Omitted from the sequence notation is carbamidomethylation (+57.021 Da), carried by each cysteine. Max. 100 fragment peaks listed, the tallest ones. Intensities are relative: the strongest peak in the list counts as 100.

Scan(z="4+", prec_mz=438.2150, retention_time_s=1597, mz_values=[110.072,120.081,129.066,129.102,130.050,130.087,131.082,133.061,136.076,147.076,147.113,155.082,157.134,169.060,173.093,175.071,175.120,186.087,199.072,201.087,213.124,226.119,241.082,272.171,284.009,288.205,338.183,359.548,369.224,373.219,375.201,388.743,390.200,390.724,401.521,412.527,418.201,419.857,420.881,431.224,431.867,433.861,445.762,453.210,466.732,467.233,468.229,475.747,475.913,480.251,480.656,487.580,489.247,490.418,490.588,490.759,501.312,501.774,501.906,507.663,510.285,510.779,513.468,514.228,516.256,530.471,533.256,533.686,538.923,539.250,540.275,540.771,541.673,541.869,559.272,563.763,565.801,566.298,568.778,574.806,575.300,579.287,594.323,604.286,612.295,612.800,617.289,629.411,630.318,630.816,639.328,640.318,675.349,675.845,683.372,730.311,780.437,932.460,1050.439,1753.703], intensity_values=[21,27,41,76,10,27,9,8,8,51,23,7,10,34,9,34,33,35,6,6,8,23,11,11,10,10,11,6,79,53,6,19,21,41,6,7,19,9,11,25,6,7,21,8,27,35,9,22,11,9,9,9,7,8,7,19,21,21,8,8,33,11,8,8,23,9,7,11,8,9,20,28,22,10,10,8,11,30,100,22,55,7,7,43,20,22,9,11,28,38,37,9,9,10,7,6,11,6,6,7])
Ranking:
1. GQQ[Deamidated]SAEEENFKKPTR 0.95
PTMs: deamidation on Q3
Elemental formula: C73H116N22O28
Error: -1.2 ppm
Backbone bonds with an ion: 10 of 14
Taxon: Homo sapiens
Neutral mass: 1748.831 Da
Residues the ladder does not order: G1-Q2, Q3-A5, P13-T14
Identified fragments: y(1) +R = 175.120, y(3) +PT = 373.219, y(4) +K = 501.312, y(5) +K = 629.411, y(6)(2+) +F = 388.743, y(7)(2+) +N = 445.762, y(8)(2+) +E = 510.285, y(9)(2+) +E = 574.806, y(10)(2+) +E = 639.328, b(2) +GQ = 186.087, y(8)-NH3(2+) = 501.774, y(9)-H2O(2+) = 565.801, y(9)-NH3(2+) = 566.298, y(10)-H2O(2+) = 630.318, y(10)-NH3(2+) = 630.816, b(2)-NH3 = 169.060, F immonium = 120.081

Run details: Sample species: Homo sapiens. The proteins were cleaved with trypsin. These are HCD spectra.